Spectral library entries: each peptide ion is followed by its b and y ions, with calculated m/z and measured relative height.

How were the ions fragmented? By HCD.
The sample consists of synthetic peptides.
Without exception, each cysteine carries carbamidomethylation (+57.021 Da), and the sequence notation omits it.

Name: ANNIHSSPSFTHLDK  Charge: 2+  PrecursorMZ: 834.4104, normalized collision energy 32
147.113 10 y1
186.087 61 b2
262.140 25 y2
300.130 100 b3
375.224 33 y3
413.214 23 b4
512.283 34 y4
550.273 43 b5
578.773 2 b11²⁺
613.330 23 y5
628.307 32 y11²⁺
637.305 25 b6
647.302 15 b12²⁺
684.849 4 y12²⁺
703.844 9 b13²⁺
724.337 21 b7
741.870 7 y13²⁺
760.399 6 y6
761.358 20 b14²⁺
798.892 3 y14²⁺
847.431 4 y7
908.422 4 b9
944.484 56 y8
1031.516 39 y9
1055.490 7 b10
1118.548 72 y10
1156.538 16 b11
1255.607 67 y11
1293.597 6 b12
1368.691 4 y12

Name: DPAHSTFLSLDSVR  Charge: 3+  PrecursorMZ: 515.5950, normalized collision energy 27
175.119 6 y1
274.187 2 y2
284.124 2 b3
295.169 6 y5²⁺
338.685 6 y6²⁺
361.219 23 y3
378.669 7 b7²⁺
395.227 3 y7²⁺
435.211 13 b8²⁺
476.246 92 y4
478.727 8 b9²⁺
508.215 2 b5
589.330 44 y5
609.263 8 b6
676.362 100 y6
756.331 46 b7
789.446 11 y7
869.415 17 b8
956.447 12 b9

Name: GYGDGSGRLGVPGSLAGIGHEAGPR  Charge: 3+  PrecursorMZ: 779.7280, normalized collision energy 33
175.119 31 y1
221.092 14 b2
333.670 11 y6²⁺
362.180 23 y7²⁺
400.230 26 y4
418.722 14 y8²⁺
447.233 28 y9²⁺
482.752 29 y10²⁺
529.273 23 y5
558.775 8 b12²⁺
659.847 46 y14²⁺
666.332 29 y6
723.353 100 y7
751.373 10 b17²⁺
836.426 24 b19²⁺
836.437 24 y8
893.459 98 y9
900.995 10 y19²⁺
964.496 65 y10
973.022 25 y21²⁺
1019.490 70 b11
1030.535 12 y22²⁺
1059.046 41 y23²⁺
1260.597 21 b14

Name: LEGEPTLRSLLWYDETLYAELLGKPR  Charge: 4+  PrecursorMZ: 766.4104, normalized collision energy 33
175.119 10 y1
243.134 100 b2
272.172 41 y2
300.155 34 b3
342.232 3 y6²⁺
400.267 12 y3
406.753 4 y7²⁺
429.198 16 b4
442.272 11 y8²⁺
457.288 73 y4
492.261 3 b9²⁺
523.803 22 y9²⁺
548.803 4 b10²⁺
570.372 46 y5
580.345 11 y10²⁺
630.869 13 y11²⁺
683.456 30 y6
695.390 11 y12²⁺
698.385 4 b12²⁺
752.904 17 y13²⁺
812.499 45 y7
834.436 22 y14²⁺
837.430 4 b14²⁺
878.815 49 y22³⁺
883.536 71 y8
921.829 5 y23³⁺
927.475 11 y15²⁺
940.836 44 y24³⁺
952.475 4 b16²⁺
983.516 4 b9
983.850 16 y25³⁺
1046.599 79 y9
1096.600 15 b10
1159.683 20 y10
1209.684 12 b11
1260.731 14 y11
1317.718 5 y22²⁺
1389.774 6 y12
1504.801 11 y13

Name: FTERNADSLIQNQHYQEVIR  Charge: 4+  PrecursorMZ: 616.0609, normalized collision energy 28
175.119 9 y1
249.123 9 b2
288.203 5 y2
324.659 2 b5²⁺
387.271 5 y3
404.222 2 y6²⁺
417.691 16 b7²⁺
438.890 4 y10³⁺
461.207 17 b8²⁺
472.751 9 y7²⁺
476.585 14 y11³⁺
514.279 4 y12³⁺
516.314 7 y4
517.749 7 b9²⁺
534.267 2 b4
536.780 4 y8²⁺
543.290 2 y13³⁺
593.802 40 y9²⁺
644.373 9 y5
648.310 4 b5
649.310 99 b16³⁺
657.831 66 y10²⁺
695.359 5 y17³⁺
714.373 100 y11²⁺
719.347 5 b6
738.373 40 y18³⁺
770.915 17 y12²⁺
772.056 41 y19³⁺
807.436 13 y6
814.431 24 y13²⁺
834.374 16 b7
871.945 5 y14²⁺
921.406 32 b8
944.495 8 y7
1034.490 31 b9
1147.574 3 b10
1186.596 3 y9

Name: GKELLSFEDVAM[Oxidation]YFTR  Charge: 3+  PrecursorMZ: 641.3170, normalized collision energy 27
175.119 10 y1
186.124 13 b2
276.167 17 y2
293.653 2 y4²⁺
315.166 5 b3
367.171 16 y5²⁺
388.221 1 b7²⁺
402.689 26 y6²⁺
423.235 34 y3
428.250 15 b4
452.223 6 y7²⁺
509.737 2 y8²⁺
510.256 7 b9²⁺
541.334 34 b5
559.790 4 b10²⁺
574.258 4 y9²⁺
586.298 85 y4
595.309 4 b11²⁺
628.366 13 b6
647.792 3 y10²⁺
668.826 3 b12²⁺
691.308 2 y11²⁺
733.334 76 y5
775.435 13 b7
804.371 100 y6
903.439 13 y7
904.477 10 b8
1018.466 23 y8
1019.504 50 b9
1118.573 18 b10
1147.509 7 y9
1189.610 7 b11
1336.645 2 b12
1381.609 1 y11

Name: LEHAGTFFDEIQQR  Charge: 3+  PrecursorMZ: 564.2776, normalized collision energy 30
175.119 19 y1
216.122 3 y3²⁺
226.119 3 b4²⁺
243.134 3 b2
272.664 8 y4²⁺
303.178 28 y2
378.687 2 b7²⁺
380.193 10 b3
394.698 2 y6²⁺
431.236 100 y3
451.230 10 b4
452.222 3 b8²⁺
468.233 2 y7²⁺
508.251 7 b5
509.735 12 b9²⁺
544.320 68 y4
574.256 5 b10²⁺
592.291 4 y9²⁺
609.299 23 b6
630.798 2 b11²⁺
673.363 48 y5
756.367 46 b7
788.390 77 y6
903.436 12 b8
935.458 12 y7
1018.463 16 b9
1147.505 20 b10
1260.589 2 b11

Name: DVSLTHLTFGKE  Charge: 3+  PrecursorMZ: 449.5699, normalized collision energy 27
148.060 7 y1
215.103 23 b2
276.155 5 y2
302.135 2 b3
333.177 7 y3
416.222 13 y7²⁺
434.232 1 b8²⁺
466.745 26 y8²⁺
480.245 7 y4
523.287 9 y9²⁺
566.803 100 y10²⁺
581.293 12 y5
616.338 1 y11²⁺
694.377 10 y6
831.436 6 y7
932.484 8 y8

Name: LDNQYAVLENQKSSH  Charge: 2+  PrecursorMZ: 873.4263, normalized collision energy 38
156.077 55 y1
229.118 34 b2
243.109 100 y2
330.141 34 y3
343.161 29 b3
458.236 50 y4
471.220 22 b4
521.270 2 y9²⁺
586.294 8 y5
634.283 7 b5
638.320 5 y11²⁺
700.337 33 y6
705.320 5 b6
759.371 2 y13²⁺
829.380 22 y7
942.464 33 y8
1041.532 18 y9
1112.569 21 y10
1275.633 10 y11

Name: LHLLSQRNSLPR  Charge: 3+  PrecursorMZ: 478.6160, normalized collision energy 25
175.119 1 y1
251.150 26 b2
272.172 1 y2
364.234 7 b3
371.720 1 y6²⁺
385.256 1 y3
424.759 1 b7²⁺
435.749 1 y7²⁺
472.288 1 y4
477.318 1 b4
481.780 1 b8²⁺
525.296 1 b9²⁺
535.807 25 y9²⁺
564.350 1 b5
581.838 1 b10²⁺
586.331 1 y5
592.349 100 y10²⁺
660.878 5 y11²⁺
692.409 1 b6

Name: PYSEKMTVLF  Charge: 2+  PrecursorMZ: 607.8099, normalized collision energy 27
166.086 100 y1
261.123 54 b2
279.170 86 y2
348.155 11 b3
468.728 33 b8²⁺
477.198 13 b4
525.270 49 b9²⁺
605.293 15 b5
837.381 24 b7
936.450 90 b8
954.496 77 y8
1049.534 50 b9
1117.560 28 y9